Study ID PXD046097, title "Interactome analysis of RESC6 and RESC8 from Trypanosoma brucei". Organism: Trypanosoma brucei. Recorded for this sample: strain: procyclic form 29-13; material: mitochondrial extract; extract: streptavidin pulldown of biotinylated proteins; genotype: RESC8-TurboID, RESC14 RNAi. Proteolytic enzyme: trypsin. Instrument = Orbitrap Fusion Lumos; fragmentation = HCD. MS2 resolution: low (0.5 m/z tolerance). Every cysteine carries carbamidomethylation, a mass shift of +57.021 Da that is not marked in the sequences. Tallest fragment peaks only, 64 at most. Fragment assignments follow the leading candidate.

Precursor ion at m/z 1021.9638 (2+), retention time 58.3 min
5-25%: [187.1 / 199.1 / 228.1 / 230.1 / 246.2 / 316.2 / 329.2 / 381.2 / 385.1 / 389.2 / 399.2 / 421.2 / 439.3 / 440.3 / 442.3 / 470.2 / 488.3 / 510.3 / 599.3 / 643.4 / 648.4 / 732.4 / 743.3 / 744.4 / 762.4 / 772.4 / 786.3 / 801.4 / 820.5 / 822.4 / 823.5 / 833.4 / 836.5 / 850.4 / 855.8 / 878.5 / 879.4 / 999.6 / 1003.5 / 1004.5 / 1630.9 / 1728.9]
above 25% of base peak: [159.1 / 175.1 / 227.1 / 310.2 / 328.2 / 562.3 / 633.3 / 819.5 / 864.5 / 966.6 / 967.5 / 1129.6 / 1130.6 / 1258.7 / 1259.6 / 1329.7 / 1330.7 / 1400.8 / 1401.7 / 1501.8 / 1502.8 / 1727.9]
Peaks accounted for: y1 +R 175.1, y4 +NCI 562.3, y5 +A 633.3, y6 +V 732.4, y7 +S 819.5, y8 +F 966.6, y9 +Y 1129.6, y10 +E 1258.7, y11 +A 1329.7, y12 +A 1400.8, y13 +T 1501.8, y14 +E 1630.9, y15 +P 1727.9, y15++ 864.5, b2 +DA 187.1, b3 +E 316.2, b6 +PET 643.4, a2 159.1, y7 isotope 820.5, y8 isotope 967.5, y9 isotope 1130.6, y10 isotope 1259.6, y11 isotope 1330.7, y12 isotope 1401.7, y13 isotope 1502.8, y15 isotope 1728.9
Likeliest peptide: DAEPETAAEYFSVANCIR, confident, 99%
Modifications: only the fixed ones | Calculated monoisotopic mass: 2041.9051 Da | Intensity explained: 60% | Backbone bonds with an ion: 14 of 17 | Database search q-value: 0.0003 | Source protein: Mitochondrial intermediate peptidase, putative (Tb10.6k15.0490, Q389Z4) | Protein positions: 304-321